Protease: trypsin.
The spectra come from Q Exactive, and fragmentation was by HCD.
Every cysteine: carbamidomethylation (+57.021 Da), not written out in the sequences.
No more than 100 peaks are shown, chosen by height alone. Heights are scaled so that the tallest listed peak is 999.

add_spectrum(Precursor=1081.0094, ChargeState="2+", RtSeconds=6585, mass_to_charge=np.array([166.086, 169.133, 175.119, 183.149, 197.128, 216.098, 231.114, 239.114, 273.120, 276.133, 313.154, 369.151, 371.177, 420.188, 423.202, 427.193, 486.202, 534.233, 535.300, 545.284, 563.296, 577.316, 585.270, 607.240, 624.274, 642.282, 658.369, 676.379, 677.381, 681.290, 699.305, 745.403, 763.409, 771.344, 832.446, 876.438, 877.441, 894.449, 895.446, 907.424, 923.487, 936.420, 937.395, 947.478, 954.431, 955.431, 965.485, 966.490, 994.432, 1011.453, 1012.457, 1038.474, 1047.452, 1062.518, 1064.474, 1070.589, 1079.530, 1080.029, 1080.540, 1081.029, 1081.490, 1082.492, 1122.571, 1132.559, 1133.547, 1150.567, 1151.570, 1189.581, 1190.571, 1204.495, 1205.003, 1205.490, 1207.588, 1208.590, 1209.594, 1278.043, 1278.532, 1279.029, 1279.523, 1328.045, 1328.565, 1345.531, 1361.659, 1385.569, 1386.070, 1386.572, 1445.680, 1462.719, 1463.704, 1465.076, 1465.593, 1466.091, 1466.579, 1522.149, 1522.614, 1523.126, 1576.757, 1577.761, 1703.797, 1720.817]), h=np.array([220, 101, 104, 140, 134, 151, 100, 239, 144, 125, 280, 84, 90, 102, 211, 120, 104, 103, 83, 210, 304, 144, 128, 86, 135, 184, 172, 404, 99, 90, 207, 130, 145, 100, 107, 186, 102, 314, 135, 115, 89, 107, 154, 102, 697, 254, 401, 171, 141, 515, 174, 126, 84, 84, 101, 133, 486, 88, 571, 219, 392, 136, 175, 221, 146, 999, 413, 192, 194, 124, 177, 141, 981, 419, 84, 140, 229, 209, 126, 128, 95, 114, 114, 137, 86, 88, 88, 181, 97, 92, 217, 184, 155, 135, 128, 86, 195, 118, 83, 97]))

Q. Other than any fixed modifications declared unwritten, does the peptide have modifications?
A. No, nothing to report.

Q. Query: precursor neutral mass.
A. Evaluating 2 × (m/z − 1.00728) gives 2160.004 Da.

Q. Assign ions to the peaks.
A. 166.086 is y1, 216.098 is internal TN, 239.114 is b2, 273.120 is internal GTN, 276.133 is internal QF, 313.154 is y2, 420.188 is internal GSQF, 423.202 is y3-H2O, 427.193 is internal PGTNG, 535.300 is a6, 545.284 is b6-H2O, 563.296 is b6, 585.270 is y5, 658.369 is b7-H2O, 676.379 is b7, 677.381 is b7 M+1, 681.290 is y6-H2O, 699.305 is y6, 745.403 is b8-H2O, 763.409 is b8, 876.438 is b9-H2O, 877.441 is b9-H2O M+1, 894.449 is b9, 895.446 is b9 M+1, 936.420 is y9-H2O, 937.395 is y9-NH3, 947.478 is b10-H2O, 954.431 is y9, 955.431 is y9 M+1, 965.485 is b10, 966.490 is b10 M+1, 994.432 is y10-NH3, 1011.453 is y10, 1012.457 is y10 M+1, 1062.518 is b11-NH3, 1064.474 is y11-H2O, 1122.571 is a12, 1132.559 is b12-H2O, 1133.547 is b12-NH3, 1150.567 is b12, 1151.570 is b12 M+1, 1189.581 is b13-H2O, 1190.571 is b13-NH3, 1207.588 is b13, 1208.590 is b13 M+1, 1209.594 is b13 M+2, 1361.659 is b15, 1445.680 is b16-NH3, 1462.719 is b16, 1576.757 is b17, 1577.761 is b17 M+1, 1703.797 is b19-NH3, 1720.817 is b19

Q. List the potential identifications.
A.
* HTGPGILSMANAGPGTNGSQFF, confident

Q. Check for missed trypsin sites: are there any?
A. Zero.

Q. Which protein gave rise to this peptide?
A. Peptidyl-prolyl cis-trans isomerase (NEMVEDRAFT_v1g237586, A7SXN2), residues 91 to 112.

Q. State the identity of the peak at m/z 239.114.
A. m/z 239.114 corresponds to b2, i.e. the first 2 residues (HT), charge 1+.